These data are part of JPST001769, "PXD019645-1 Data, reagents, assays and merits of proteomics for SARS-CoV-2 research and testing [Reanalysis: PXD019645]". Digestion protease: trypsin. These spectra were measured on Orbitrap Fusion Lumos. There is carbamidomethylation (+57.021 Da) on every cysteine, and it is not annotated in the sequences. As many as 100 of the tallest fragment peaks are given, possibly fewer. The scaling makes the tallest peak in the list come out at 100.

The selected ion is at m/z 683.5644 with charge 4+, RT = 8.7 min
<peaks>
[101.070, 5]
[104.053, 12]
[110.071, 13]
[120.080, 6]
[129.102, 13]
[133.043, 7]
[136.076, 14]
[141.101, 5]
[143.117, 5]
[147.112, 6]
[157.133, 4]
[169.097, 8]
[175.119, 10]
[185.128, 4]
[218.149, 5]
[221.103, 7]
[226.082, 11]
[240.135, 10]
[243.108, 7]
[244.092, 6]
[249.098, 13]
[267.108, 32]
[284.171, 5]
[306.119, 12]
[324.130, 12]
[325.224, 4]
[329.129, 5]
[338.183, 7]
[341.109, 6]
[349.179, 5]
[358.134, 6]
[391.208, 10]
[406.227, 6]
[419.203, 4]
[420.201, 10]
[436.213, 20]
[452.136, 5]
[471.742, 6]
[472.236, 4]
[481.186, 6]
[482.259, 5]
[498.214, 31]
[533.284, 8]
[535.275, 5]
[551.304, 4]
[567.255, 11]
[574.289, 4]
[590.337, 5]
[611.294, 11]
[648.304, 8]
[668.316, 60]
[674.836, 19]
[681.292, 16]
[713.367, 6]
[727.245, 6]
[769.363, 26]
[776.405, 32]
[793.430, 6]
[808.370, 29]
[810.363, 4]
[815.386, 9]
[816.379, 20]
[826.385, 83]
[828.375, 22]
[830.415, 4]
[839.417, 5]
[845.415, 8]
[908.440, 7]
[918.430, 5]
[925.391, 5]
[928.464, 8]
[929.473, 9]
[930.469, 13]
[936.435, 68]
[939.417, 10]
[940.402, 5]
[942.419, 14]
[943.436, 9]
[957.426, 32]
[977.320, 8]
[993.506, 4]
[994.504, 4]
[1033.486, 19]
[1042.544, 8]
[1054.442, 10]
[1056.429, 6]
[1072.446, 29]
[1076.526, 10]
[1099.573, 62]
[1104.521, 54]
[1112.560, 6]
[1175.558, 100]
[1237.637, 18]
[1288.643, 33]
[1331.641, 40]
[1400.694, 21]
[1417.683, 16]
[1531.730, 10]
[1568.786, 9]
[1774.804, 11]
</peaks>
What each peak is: y_1+ +R 175.12; y_2+ +Y 338.18; y_3+ +C 498.21; y_4+ +I 611.29; y_5+ +G 668.32; y_6+ +T 769.36; y_7+ +G 826.39; y_8+ +M 957.43; y_9+ +D 1072.45; b_6+ 590.34; b_8+ +AD 776.41; b_9+ +C 936.44; b_10+ +P 1033.49; b_11+ +A 1104.52; b_12+ +A 1175.56; b_13+ +L 1288.64; b_14+ +E 1417.68; b_15+ +N 1531.73; b_17+ +QD 1774.80; y_3-NH3+ 481.19; y_7-H2O+ 808.37; y_8-H2O+ 939.42; y_8-NH3+ 940.40; y_9-H2O+ 1054.44; b_9-H2O+ 918.43; a_9+ 908.44; a_11+ 1076.53; internal PA-CO 141.10; internal IA-CO 157.13; internal PA 169.10; internal IA 185.13; internal EN-H2O 226.08; internal PAA 240.14; internal NQ 243.11; internal EN 244.09; internal CPA 329.13; internal NQD 358.13; internal PAALE 482.26; internal PGHGIA 533.28; immonium Q 101.07; immonium M 104.05; immonium H 110.07; immonium C(cam) 133.04; immonium Y 136.08
Likeliest peptide: KPGHGIADCPAALENQDMGTGICYR, probability 99%
Mods: only the fixed ones
Formula: C113H179N35O38S3
Calculated mass: 2730.2312 Da
Precursor error: -1.0 ppm
Backbone bonds with an ion: 18 of 24
Observed mass: 2730.228 Da